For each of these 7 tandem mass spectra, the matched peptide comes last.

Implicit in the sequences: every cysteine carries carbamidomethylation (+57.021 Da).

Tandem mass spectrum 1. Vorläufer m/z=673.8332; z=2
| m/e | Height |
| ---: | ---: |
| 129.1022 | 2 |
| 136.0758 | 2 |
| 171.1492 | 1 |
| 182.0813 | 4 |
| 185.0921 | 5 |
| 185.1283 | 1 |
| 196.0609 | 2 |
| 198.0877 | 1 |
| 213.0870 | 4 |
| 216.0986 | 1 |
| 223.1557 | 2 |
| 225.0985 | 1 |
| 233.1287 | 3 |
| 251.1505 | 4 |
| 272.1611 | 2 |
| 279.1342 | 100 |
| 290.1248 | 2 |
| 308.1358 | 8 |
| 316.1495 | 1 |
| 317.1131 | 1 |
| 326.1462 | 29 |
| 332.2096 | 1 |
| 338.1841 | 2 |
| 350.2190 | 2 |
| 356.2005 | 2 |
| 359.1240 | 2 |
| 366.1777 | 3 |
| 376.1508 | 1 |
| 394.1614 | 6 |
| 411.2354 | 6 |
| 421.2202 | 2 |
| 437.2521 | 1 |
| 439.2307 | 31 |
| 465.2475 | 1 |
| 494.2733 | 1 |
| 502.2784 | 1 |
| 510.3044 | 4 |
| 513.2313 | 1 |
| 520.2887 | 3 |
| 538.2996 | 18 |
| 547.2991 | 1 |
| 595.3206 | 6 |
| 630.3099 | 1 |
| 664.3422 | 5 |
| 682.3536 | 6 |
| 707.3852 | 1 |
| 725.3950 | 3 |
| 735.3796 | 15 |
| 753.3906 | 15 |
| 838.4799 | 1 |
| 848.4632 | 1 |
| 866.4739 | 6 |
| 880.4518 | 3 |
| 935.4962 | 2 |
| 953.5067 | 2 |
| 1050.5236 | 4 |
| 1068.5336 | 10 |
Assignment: TSHLVGSALSDPY
Confidence: 0.99
Other possibilities: n/a
Theoretical neutral mass: 1345.6514 Da
Bonds covered: 10 of 12
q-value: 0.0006
From protein: Probable citrate synthase, mitochondrial (cts-1, P34575)
Protein positions: 276-288
Precursor neutral mass: 1345.652 Da
Order not shown by the fragments: T1-H3
Annotation: 279.13 [y2] | 439.23 [b4] | 326.15 [b3] | 538.30 [b5] | 735.38 [b8-H2O] | 753.39 [b8] | 1068.53 [b11] | 308.14 [b3-H2O] | 411.24 [a4] | 682.35 [b7] | 866.47 [b9] | 394.16 [y3] | 595.32 [b6] | 664.34 [b7-H2O] | 185.09 [int DP-CO] | 251.15 [int HL] | 1050.52 [b11-H2O] | 510.30 [a5] | 182.08 [y1] | 213.09 [int DP] | 520.29 [b5-H2O] | 725.40 [a8] | 350.22 [int HLV] | 935.50 [b10-H2O] | 953.51 [b10] | 223.16 [int HL-CO] | 272.16 [int SAL] | 421.22 [b4-H2O] | 338.18 [int SHL] | 136.08 [Imm-Y] | 437.25 [int SHLV] | 848.46 [b9-H2O] | 216.10 [int GSA] | 185.13 [int AL] | 316.15 [int LSD] | 225.10 [int SH] | 198.09 [int GSA-H2O] | 838.48 [a9] | 376.15 [y3-H2O]

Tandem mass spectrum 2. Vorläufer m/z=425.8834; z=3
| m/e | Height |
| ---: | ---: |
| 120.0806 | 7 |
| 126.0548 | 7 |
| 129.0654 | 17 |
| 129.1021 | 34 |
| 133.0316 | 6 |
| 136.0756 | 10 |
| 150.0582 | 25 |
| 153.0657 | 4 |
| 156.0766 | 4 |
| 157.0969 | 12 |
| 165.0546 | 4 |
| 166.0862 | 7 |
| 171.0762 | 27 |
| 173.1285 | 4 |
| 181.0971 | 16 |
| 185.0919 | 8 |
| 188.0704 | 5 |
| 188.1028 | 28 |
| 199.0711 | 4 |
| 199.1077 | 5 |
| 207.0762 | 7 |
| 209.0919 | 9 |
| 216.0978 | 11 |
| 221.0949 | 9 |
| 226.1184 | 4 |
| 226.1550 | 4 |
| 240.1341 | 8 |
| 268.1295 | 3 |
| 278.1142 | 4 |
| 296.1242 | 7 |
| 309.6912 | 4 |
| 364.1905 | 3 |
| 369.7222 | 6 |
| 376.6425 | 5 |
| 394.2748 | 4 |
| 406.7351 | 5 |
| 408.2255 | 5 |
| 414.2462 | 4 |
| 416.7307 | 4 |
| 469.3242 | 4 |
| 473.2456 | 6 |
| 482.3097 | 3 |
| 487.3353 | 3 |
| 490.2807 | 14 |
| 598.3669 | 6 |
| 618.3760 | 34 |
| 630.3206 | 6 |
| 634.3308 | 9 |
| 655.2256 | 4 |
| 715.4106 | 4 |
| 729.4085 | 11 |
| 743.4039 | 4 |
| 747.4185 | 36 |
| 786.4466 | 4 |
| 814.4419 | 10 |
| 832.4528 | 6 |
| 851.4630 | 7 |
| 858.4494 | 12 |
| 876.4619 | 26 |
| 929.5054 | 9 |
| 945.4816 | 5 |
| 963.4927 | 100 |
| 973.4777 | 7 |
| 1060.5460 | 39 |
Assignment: NTPSEEKRIAM
Confidence: 0.99
Other possibilities: n/a
Theoretical neutral mass: 1274.6289 Da
Bonds covered: 8 of 10
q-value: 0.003
From protein: Vitellogenin-6 (vit-6, P18948)
Protein positions: 962-972
Precursor neutral mass: 1274.628 Da
Order not shown by the fragments: N1-T2, R8-I9
Annotation: 963.49 [y8] | 1060.55 [y9] | 747.42 [y6] | 618.38 [y5] | 188.10 [a2] | 876.46 [y7] | 150.06 [y1] | 181.10 [int TP-H2O] | 490.28 [y4] | 157.10 [int PS-CO] | 858.45 [y7-H2O] | 216.10 [b2] | 729.41 [y6-H2O] | 221.09 [y2] | 185.09 [int PS] | 296.12 [b3-NH3] | 945.48 [y8-H2O] | 199.11 [int TP] | 469.32 [int KRIA] | 309.69 [y5 2+] | 199.07 [b2-NH3] | 414.25 [int EKR]

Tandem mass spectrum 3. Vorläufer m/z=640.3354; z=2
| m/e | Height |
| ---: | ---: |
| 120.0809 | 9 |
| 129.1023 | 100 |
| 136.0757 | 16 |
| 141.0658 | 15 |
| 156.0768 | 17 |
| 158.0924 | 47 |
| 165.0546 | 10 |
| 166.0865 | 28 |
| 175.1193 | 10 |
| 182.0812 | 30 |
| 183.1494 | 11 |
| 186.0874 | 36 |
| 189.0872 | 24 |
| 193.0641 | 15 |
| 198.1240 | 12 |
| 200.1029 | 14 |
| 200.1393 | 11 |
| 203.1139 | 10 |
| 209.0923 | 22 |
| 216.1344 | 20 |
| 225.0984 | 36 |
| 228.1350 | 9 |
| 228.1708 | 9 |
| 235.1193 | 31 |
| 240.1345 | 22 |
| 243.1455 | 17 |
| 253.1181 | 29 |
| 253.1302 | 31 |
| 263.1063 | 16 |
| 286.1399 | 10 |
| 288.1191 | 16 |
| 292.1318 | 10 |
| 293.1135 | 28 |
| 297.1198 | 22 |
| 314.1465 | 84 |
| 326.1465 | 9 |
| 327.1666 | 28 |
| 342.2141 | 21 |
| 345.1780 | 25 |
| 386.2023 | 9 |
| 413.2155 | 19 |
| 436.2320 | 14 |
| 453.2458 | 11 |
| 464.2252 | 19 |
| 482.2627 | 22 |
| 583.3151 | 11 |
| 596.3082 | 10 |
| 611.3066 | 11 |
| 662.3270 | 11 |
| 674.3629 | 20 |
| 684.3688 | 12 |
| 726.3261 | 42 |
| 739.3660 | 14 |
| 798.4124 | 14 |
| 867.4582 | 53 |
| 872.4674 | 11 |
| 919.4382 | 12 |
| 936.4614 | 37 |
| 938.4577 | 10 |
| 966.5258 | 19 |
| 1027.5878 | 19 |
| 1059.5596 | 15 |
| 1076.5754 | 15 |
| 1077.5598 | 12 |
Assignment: NAQVKQEKTSF
Confidence: 0.99
Other possibilities: n/a
Theoretical neutral mass: 1278.6568 Da
Bonds covered: 9 of 10
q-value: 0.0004
From protein: NADH dehydrogenase [ubiquinone] flavoprotein 1, mitochondrial (nuo-1, Q17880)
Protein positions: 33-43
Precursor neutral mass: 1278.656 Da
Order not shown by the fragments: K8-T9
Annotation: 314.15 [b3] | 867.46 [y7] | 158.09 [a2] | 186.09 [b2] | 253.12 [y2] | 166.09 [y1] | 297.12 [b3-NH3] | 482.26 [y4] | 966.53 [y8] | 413.22 [b4] | 1076.58 [y9-H2O] | 798.41 [b7] | 739.37 [y6] | 1077.56 [y9-NH3] | 611.31 [y5] | 583.32 [y10 2+] | 120.08 [Imm-F] | 386.20 [int KQE]

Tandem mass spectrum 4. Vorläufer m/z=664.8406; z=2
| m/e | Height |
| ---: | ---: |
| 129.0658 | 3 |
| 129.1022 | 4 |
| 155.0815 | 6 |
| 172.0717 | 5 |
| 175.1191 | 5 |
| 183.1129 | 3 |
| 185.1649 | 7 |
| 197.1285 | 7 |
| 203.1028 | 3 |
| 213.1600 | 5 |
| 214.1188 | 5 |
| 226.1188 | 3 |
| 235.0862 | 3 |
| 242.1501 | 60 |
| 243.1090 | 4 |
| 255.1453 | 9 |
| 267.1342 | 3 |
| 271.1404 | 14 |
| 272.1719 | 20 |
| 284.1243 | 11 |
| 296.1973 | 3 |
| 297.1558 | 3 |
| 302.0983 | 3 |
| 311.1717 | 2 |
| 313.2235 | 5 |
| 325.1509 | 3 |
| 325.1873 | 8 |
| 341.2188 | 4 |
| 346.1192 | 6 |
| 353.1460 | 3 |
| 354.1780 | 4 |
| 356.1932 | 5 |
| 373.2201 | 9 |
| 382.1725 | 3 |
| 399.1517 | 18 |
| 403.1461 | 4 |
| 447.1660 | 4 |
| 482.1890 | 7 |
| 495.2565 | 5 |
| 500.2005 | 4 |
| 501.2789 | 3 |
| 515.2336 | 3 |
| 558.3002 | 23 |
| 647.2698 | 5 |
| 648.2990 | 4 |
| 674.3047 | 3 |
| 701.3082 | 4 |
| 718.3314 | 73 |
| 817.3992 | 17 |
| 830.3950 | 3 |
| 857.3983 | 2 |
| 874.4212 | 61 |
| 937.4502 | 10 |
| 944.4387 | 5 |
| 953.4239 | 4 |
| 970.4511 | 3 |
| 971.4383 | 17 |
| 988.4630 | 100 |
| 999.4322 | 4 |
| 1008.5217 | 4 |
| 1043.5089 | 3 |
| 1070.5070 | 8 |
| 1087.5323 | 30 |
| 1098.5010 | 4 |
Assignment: GAIVNGVCGQTPR
Confidence: 0.99
Other possibilities: n/a
Theoretical neutral mass: 1327.6667 Da
Bonds covered: 11 of 12
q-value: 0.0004
From protein: Vitellogenin-6 (vit-6, P18948)
Protein positions: 488-500
Precursor neutral mass: 1327.667 Da
Order not shown by the fragments: G1-A2
Annotation: 988.46 [y9] | 718.33 [y6] | 874.42 [y8] | 242.15 [b3] | 1087.53 [y10] | 558.30 [y5] | 272.17 [y2] | 817.40 [y7] | 971.44 [y9-NH3] | 271.14 [int VNG] | 373.22 [y3] | 255.15 [y2-NH3] | 1070.51 [y10-NH3] | 185.16 [int IV-CO] | 346.12 [int CGQ] | 313.22 [a4] | 356.19 [y3-NH3] | 172.07 [int NG] | 214.12 [int VN] | 495.26 [b6-NH3] | 213.16 [int IV] | 175.12 [y1] | 701.31 [y6-NH3] | 341.22 [b4] | 447.17 [int CGQT] | 501.28 [y4] | 129.07 [b2] | 970.45 [y9-H2O] | 857.40 [y8-NH3]

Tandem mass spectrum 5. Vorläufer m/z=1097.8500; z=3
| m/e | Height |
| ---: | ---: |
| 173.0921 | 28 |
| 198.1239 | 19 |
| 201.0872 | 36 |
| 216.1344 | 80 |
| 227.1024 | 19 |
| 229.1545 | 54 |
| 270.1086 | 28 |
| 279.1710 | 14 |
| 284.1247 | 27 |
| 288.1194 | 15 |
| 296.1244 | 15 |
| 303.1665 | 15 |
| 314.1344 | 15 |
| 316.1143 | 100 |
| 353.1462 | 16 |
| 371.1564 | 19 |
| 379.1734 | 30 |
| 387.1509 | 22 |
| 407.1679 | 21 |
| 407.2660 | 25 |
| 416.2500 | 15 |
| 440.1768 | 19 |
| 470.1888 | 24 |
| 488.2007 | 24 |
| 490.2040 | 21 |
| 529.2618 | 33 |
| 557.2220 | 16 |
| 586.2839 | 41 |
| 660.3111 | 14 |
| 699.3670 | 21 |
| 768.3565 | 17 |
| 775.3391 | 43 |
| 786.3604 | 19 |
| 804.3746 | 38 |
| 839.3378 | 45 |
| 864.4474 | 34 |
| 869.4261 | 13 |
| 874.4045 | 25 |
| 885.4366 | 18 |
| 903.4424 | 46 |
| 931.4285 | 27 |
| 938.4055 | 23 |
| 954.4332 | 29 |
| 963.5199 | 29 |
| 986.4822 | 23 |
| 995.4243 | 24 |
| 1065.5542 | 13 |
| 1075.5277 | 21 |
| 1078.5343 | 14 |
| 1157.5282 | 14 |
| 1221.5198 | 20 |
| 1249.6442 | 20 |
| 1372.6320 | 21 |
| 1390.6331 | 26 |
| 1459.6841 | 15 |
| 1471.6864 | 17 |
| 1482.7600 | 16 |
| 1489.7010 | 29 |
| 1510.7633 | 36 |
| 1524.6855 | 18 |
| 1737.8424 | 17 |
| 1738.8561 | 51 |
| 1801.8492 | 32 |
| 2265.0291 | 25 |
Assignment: AEDATSKTVTAEEGVPDGHM[Oxidation]GLDVGPESSKIF isolated at M+1
Confidence: 0.90
Other possibilities: n/a
Theoretical neutral mass: 3289.5296 Da
Bonds covered: 14 of 31
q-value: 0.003
From protein: Probable phosphoglycerate kinase (pgk-1, P91427)
Protein positions: 292-323
Precursor neutral mass: 3290.528 Da (M+1 peak)
Order not shown by the fragments: A1-E2, S6-T8, T10-A11, E12-G14, P16-L22, G25-S29, I31-F32
Annotation: 316.11 [b3] | 216.13 [int SK] | 1738.86 [y17-CH4SO isotope] | 903.44 [b9] | 804.37 [b8] | 201.09 [b2] | 864.45 [y8] | 529.26 [b11-H2O 2+] | 1801.85 [y17] | 1489.70 [b15] | 963.52 [y9] | 270.11 [int PDG] | 173.09 [a2] | 284.12 [int GPE] | 1390.63 [b14] | 407.27 [y3] | 470.19 [b5-H2O] | 488.20 [b5] | 986.48 [b10-H2O] | 387.15 [b4] | 407.17 [int PDGH] | 1372.63 [b14-H2O] | 1075.53 [b11] | 371.16 [int GPES] | 227.10 [int PE] | 786.36 [b8-H2O] | 198.12 [int SK-H2O] | 885.44 [b9-H2O] | 1471.69 [b15-H2O] | 1737.84 [y17-CH4SO] | 557.22 [b6-H2O] | 288.12 [a3] | 296.12 [int PES-H2O] | 303.17 [int SSK] | 314.13 [int PES] | 416.25 [int SKTV] | 1078.53 [y10] | 279.17 [y2]

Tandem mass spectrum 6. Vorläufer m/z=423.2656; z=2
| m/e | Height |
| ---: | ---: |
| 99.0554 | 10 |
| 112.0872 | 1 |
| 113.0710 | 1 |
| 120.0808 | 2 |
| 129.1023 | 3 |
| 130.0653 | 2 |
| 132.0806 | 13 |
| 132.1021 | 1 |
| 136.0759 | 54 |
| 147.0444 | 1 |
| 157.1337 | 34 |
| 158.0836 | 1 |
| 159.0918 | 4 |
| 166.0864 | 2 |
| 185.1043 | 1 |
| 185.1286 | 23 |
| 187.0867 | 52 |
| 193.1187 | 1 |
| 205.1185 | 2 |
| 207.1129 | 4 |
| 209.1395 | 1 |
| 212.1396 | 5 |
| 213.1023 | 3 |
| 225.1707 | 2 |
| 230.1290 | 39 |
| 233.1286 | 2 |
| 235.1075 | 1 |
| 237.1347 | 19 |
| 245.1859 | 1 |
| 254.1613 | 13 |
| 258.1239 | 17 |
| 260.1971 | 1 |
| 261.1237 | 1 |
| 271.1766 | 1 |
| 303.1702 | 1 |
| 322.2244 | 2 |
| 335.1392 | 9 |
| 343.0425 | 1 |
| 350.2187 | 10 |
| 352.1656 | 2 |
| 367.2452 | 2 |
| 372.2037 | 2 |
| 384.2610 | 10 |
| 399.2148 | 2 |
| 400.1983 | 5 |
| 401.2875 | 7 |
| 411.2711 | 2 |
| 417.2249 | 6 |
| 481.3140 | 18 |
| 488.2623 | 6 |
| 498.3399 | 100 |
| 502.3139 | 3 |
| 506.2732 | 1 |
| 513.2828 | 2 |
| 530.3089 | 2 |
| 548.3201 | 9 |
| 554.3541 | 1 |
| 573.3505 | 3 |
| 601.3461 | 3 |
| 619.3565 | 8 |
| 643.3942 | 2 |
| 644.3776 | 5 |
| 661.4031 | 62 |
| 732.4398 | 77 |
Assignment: IAYPRLL
Confidence: 0.99
Other possibilities: n/a
Theoretical neutral mass: 844.5171 Da
Bonds covered: 6 of 6
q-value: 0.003
From protein: Probable rRNA-processing protein EBP2 homolog (C18A3.3, Q09958)
Protein positions: 143-149
Precursor neutral mass: 844.517 Da
Order not shown by the fragments: none
Annotation: 498.34 [y4] | 732.44 [y6] | 661.40 [y5] | 136.08 [Imm-Y] | 157.13 [a2] | 185.13 [b2] | 481.31 [y4-NH3] | 254.16 [int PR] | 384.26 [y3-NH3] | 401.29 [y3] | 488.26 [int AYPR] | 417.22 [int YPR] | 644.38 [y5-NH3] | 207.11 [int AY-CO] | 573.35 [a5] | 601.35 [b5] | 233.13 [int YP-CO] | 530.31 [int YPRL] | 367.25 [int PRL] | 235.11 [int AY] | 245.19 [y2] | 261.12 [int YP] | 112.09 [Imm-R-NH3] | 132.10 [y1]

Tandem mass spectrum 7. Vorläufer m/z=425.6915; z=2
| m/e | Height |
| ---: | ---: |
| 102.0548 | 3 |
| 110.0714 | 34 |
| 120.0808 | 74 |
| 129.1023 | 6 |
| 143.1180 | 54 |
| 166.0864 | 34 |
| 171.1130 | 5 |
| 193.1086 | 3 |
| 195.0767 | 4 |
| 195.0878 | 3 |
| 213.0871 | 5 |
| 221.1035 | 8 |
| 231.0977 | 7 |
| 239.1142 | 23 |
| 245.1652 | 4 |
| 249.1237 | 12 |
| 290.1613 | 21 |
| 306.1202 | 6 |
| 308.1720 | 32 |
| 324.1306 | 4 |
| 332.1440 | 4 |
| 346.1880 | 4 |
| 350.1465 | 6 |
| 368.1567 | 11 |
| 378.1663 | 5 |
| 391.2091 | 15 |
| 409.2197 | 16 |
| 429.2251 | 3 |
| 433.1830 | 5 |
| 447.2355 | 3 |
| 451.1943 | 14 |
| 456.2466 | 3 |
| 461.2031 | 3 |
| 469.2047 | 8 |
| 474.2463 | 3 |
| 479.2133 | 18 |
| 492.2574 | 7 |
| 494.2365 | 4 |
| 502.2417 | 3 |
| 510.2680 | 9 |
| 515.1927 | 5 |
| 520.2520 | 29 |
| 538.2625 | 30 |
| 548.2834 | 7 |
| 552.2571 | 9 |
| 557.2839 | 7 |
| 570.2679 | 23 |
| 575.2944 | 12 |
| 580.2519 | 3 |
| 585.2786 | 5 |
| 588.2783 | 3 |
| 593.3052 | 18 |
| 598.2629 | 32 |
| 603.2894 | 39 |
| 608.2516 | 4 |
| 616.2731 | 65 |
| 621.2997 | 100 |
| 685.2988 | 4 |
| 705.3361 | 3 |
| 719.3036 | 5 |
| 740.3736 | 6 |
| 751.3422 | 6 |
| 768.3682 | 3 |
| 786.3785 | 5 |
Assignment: GIHTEM[Oxidation]F
Confidence: 0.99
Other possibilities: n/a
Theoretical neutral mass: 849.3691 Da
Bonds covered: 5 of 6
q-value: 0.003
From protein: Acetyl-CoA hydrolase (acer-1, Q18599)
Protein positions: 268-274
Precursor neutral mass: 849.368 Da
Order not shown by the fragments: G1-I2
Annotation: 621.30 [b6-CH4SO] | 120.08 [Imm-F] | 616.27 [y5-CH4SO] | 143.12 [a2] | 166.09 [y1] | 110.07 [Imm-H] | 308.17 [b3] | 538.26 [b5] | 520.25 [b5-H2O] | 290.16 [b3-H2O] | 479.21 [y4-CH4SO] | 409.22 [b4] | 391.21 [b4-H2O] | 249.12 [y2-CH4SO] | 368.16 [int HTE] | 510.27 [a5] | 350.15 [int HTE-H2O] | 515.19 [int HTEM[Oxidation]] | 171.11 [b2] | 378.17 [y3-CH4SO] | 685.30 [b6] | 102.05 [Imm-E]

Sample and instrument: The origin of the sample is Caenorhabditis elegans. Proteins were cut into peptides with chymotrypsin.